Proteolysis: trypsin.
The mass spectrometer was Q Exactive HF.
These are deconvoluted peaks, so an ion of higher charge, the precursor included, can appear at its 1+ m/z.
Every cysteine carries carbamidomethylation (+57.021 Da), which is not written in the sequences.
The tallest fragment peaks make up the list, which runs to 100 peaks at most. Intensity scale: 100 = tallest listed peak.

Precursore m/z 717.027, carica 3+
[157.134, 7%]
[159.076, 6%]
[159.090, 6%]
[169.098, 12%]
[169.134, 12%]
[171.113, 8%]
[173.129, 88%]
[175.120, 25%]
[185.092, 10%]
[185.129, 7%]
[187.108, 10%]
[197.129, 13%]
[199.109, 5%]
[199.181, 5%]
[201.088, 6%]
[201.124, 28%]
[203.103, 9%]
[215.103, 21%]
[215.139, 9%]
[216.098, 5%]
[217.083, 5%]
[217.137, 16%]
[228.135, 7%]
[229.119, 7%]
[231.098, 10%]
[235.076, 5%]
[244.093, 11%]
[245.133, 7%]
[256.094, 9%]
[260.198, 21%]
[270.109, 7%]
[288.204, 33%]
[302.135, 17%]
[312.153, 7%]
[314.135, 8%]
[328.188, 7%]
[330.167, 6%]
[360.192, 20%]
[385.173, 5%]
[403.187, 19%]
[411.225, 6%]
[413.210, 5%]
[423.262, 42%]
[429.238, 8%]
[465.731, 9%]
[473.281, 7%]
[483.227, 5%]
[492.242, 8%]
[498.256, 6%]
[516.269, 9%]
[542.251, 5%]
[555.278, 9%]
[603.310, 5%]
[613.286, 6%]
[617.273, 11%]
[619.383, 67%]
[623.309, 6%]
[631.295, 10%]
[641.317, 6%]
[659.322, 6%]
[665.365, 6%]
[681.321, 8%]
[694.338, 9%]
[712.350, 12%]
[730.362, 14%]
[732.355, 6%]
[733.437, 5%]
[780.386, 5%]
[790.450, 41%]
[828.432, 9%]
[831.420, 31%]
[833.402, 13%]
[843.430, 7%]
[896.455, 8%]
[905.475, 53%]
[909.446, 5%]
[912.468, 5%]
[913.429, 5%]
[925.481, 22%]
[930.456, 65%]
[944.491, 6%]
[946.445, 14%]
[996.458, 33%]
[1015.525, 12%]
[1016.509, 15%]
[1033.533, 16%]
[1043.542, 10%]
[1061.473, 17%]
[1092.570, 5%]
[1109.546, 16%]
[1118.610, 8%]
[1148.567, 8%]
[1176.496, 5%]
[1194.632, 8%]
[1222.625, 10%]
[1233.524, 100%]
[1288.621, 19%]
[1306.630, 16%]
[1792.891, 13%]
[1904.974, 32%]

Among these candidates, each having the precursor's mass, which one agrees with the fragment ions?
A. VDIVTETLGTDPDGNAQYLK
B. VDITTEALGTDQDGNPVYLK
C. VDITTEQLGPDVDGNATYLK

Select B (VDITTEALGTDQDGNPVYLK). The number of matched b and y ions is 4 for A, 13 for B and 6 for C.

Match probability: 99%
Peak labels: 619.383 (y5) | 905.475 (y8) | 423.262 (y3) | 790.450 (y7) | 260.198 (y2) | 215.103 (b2) | 360.192 (internal PVY) | 1288.621 (y12-18) | 302.135 (internal TEA) | 1306.630 (y12) | 1033.533 (y9) | 1016.509 (y9-17) | 730.362 (b7) | 1015.525 (y9-18) | 712.350 (b7-18) | 187.108 (a2) | 1148.567 (y10) | 429.238 (b4) | 328.188 (b3) | 473.281 (internal PVYL) | 659.322 (b6) | 411.225 (b4-18) | 641.317 (b6-18) | 330.167 (internal DIT)